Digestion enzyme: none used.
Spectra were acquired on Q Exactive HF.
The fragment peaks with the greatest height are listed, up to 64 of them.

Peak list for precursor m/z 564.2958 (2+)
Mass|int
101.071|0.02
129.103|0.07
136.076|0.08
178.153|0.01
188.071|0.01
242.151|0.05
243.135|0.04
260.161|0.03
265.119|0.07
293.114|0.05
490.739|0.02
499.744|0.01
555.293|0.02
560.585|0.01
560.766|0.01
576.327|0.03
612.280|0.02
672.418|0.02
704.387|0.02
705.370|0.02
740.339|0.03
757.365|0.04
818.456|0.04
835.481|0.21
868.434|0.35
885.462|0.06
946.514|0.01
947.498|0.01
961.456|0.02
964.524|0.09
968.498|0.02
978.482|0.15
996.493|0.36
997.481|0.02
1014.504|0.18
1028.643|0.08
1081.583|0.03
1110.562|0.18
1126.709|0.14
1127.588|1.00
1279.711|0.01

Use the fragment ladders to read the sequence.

The precursor's neutral mass is 1126.577 Da, given m/z 564.2958 and charge 2+.

y-ion ladder, read starting at the C-terminus, from H2O plus a proton (19.018):
y2 260.161: +241.143 = a gap consistent with L/I + Q
y ion 672.418: +412.257 = an unresolved gap
y ion 835.481: +163.063 = Y
y ion 964.524: +129.043 = E
Final y -> MH+: 163.06 = Y

b series, N-terminal residue first, counted from a proton (1.007):
b2 293.114: +292.107 = a gap consistent with E + Y
b4 612.280: +319.166 = a gap consistent with R + Y
b5 740.339: +128.059 = Q
b6 868.434: +128.095 = K
b7 996.493: +128.059 = Q
Remaining mass between the last b ion and MH+ - H2O: 113.08 = L/I

Across the two ladders, b 612.280 to the complement of y 672.418: 156.11 = R

Record: peptide YEYRQKQI, matched; mass 1126.577 Da, calculated. The ladders do not distinguish L from I.

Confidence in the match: secure
Explained peaks: [(101.071, "immonium Q"), (136.076, "immonium Y"), (242.151, "y2-H2O"), (243.135, "y2-NH3"), (260.161, "y2"), (265.119, "a2"), (293.114, "b2"), (555.293, "precursor-H2O²⁺"), (576.327, "int. YRQK"), (612.280, "b4"), (672.418, "y5"), (740.339, "b5"), (818.456, "y6-NH3"), (835.481, "y6"), (868.434, "b6"), (946.514, "y7-H2O"), (947.498, "y7-NH3"), (964.524, "y7"), (968.498, "a7"), (978.482, "b7-H2O"), (996.493, "b7"), (1127.588, "precursor")]